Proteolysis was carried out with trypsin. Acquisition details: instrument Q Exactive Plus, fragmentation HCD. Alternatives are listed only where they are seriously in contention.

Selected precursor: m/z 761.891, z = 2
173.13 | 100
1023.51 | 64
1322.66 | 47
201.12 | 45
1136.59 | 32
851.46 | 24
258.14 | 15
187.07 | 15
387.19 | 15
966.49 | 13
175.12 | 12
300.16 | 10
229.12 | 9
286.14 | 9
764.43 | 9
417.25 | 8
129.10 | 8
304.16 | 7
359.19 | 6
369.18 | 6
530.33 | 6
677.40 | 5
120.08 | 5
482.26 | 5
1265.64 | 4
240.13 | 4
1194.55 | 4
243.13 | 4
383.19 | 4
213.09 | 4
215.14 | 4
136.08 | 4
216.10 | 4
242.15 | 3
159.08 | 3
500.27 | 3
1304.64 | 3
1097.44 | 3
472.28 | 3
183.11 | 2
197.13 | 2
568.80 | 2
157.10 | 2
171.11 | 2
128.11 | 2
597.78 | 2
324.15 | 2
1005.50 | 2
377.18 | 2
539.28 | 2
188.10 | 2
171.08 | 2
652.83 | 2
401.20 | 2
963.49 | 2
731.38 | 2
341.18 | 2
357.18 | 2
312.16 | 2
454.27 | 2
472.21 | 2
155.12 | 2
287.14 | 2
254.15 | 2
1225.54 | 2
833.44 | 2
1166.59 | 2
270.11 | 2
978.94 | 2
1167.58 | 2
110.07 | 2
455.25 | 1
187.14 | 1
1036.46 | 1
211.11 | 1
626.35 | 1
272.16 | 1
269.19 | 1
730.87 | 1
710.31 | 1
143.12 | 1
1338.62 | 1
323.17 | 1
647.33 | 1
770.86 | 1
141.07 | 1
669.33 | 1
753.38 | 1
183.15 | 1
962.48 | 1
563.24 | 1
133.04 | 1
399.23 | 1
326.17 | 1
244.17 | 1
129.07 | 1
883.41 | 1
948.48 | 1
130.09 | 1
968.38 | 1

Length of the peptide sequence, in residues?
Residue count: 14.

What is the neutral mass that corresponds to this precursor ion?
Evaluating 2 × (m/z − 1.00728) gives 1521.767 Da.

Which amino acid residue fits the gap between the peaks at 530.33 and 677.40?
Measured gap 147.07 versus residue mass 147.07: a match to phenylalanine (F).

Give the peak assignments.
y1: 175.12
y2: 304.16
y3: 417.25
y4: 530.33
y5: 677.40
y6: 764.43
y7: 851.46
y8: 966.49
y9: 1023.51
y10: 1136.59
y10++: 568.80
y11: 1265.64
y12: 1322.66
b2: 201.12
b3: 258.14
b4: 387.19
b5: 500.27
y2-NH3: 287.14
y7-H2O: 833.44
y8-H2O: 948.48
y9-H2O: 1005.50
y12-H2O: 1304.64
y12-H2O++: 652.83
b2-H2O: 183.11
b3-H2O: 240.13
b4-H2O: 369.18
b5-H2O: 482.26
b6-H2O: 539.28
a2: 173.13
a4: 359.19
a5: 472.28
prec-NH3++: 753.38
int. VG-CO: 129.10
int. LG-CO: 143.12
int. VG: 157.10
int. GE-CO: 159.08
int. LG: 171.11
int. GE: 187.07
int. EL-CO: 215.14
int. EL: 243.13
int. VGE: 286.14
int. GEL: 300.16
int. GELG: 357.18
int. VGEL: 399.23
immonium F: 120.08

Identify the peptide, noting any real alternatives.
TVGELGDSSFLLER [high]

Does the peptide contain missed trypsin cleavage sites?
No missed cleavages.

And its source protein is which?
Ankyrin repeat protein 3 (GL50803_0061564, A0A644EY11, Giardia intestinalis), residues 750 to 763.

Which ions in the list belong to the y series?
y1, y2, y3, y4, y5, y6, y7, y8, y9, y10, y11 and y12.

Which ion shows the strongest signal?
The signal at m/z 173.13 is annotated a2: the first 2 residues (TV), charge 1+, minus CO.